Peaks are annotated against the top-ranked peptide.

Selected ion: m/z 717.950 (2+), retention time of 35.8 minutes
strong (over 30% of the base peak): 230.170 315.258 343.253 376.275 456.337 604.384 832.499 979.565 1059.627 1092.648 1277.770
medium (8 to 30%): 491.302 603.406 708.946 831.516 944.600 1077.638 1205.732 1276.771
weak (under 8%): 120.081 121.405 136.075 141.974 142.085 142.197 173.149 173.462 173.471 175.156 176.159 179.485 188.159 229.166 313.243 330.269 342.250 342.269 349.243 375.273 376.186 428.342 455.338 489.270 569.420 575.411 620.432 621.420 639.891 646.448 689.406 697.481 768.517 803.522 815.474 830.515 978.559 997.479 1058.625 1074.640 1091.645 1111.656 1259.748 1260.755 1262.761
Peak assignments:
ion	m/z
y1	376.275
y2	491.302
y3	604.384
y5	832.499
y6	979.565
y7	1092.648
b1	343.253
b2	456.337
b3	603.406
b5	831.516
b6	944.600
b7	1059.627
y5-NH3	815.474
y7-H2O	1074.640
a1	315.258
a2	428.342
a3	575.411
a5	803.522
precursor-H2O++	708.946
internal LFD	376.186
internal LFDI	489.270
imm. F	120.081
intact tag	230.170
Plausible peptides:
- [+229.1629]-ILFDILDK[+229.1629] - 0.99
Monoisotopic mass: 1433.8899 Da; Explained intensity: 76%; Cleavages seen: 6 of 7; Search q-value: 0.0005; Protein match: Kynurenine 3-monooxygenase (BNA4, G0S2M8); Precursor neutral mass: 1433.885 Da

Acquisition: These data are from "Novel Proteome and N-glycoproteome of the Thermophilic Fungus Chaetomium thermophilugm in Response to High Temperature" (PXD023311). The sample under study is from Thermochaetoides thermophila. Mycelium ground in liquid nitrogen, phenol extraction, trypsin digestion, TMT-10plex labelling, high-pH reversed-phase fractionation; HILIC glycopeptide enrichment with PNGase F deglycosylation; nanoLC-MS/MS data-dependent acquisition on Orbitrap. Protease used: trypsin. The mass spectrometer used was Q Exactive Plus, with HCD as the fragmentation method.